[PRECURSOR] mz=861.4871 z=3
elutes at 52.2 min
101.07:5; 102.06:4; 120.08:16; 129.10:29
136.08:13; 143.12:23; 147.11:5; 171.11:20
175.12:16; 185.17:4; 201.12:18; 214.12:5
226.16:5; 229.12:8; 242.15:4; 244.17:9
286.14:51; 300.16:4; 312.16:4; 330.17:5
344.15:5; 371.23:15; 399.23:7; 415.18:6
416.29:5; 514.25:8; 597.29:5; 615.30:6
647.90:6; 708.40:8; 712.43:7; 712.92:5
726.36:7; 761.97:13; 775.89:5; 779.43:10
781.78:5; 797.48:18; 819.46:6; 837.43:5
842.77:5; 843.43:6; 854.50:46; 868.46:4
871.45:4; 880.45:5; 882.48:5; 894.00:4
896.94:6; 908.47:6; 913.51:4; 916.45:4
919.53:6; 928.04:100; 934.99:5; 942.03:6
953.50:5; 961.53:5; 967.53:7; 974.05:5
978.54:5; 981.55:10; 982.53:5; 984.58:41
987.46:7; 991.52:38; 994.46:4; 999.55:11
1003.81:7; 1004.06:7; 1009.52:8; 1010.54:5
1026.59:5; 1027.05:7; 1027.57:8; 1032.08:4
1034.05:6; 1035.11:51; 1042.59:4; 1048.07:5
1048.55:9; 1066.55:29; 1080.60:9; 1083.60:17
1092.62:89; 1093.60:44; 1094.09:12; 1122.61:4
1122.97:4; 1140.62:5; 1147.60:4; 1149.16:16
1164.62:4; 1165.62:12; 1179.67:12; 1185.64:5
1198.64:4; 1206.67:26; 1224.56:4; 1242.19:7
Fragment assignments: 102.06 = E immonium, 120.08 = F immonium, 143.12 = a2, 171.11 = b2, 175.12 = y1, 201.12 = DI-28 internal, 229.12 = DI internal, 286.14 = b3, 300.16 = ADI internal, 312.16 = IDT-18 internal, 330.17 = IDT internal, 344.15 = DID internal, 371.23 = a4, 399.23 = b4, 415.18 = ADID internal, 514.25 = b5, 597.29 = b6-18, 615.30 = b6, 647.90 = y12^2+, 712.43 = y13^2+, 761.97 = y14^2+, 797.48 = y15^2+, 854.50 = y16^2+, 919.53 = y17-17^2+, 928.04 = y17^2+, 982.53 = b19-17^2+, 984.58 = y18^2+, 1026.59 = y19-17^2+, 1035.11 = y19^2+, 1092.62 = y20^2+, 1149.16 = y21^2+, 1206.67 = y22^2+, 1242.19 = y23^2+
Plausible peptides: {"VADIDTLFNAVEALALARPLKGER": "near certain"}
Modifications: none
Elemental formula: C115H192N32O35
Error: +6.5 ppm
Intensity explained: 55%
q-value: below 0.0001
Order not shown by the fragments: A13-E23
Another precursor seems to contribute: IPLLGQEMVVVKLDTDDDLAIVGTEAYEGVIK [z=4] - 147.11 = y1, 416.29 = y4, 708.40 = y6, 779.43 = y7, 882.48 = b8, 908.47 = y8, 981.55 = b9, 1009.52 = y9, 1066.55 = y10, 1165.62 = y11

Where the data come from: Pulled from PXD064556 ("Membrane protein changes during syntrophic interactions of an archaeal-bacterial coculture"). Species in the dataset: Nitratidesulfovibrio vulgaris str. Hildenborough and Methanococcus maripaludis S2. Recorded for this sample: material: whole cells; medium: CCMA medium, anaerobic, 37 °C; time: stationary phase. Enzyme used for proteolysis: trypsin. Spectra were acquired by HCD fragmentation; the instrument was Orbitrap Exploris 480.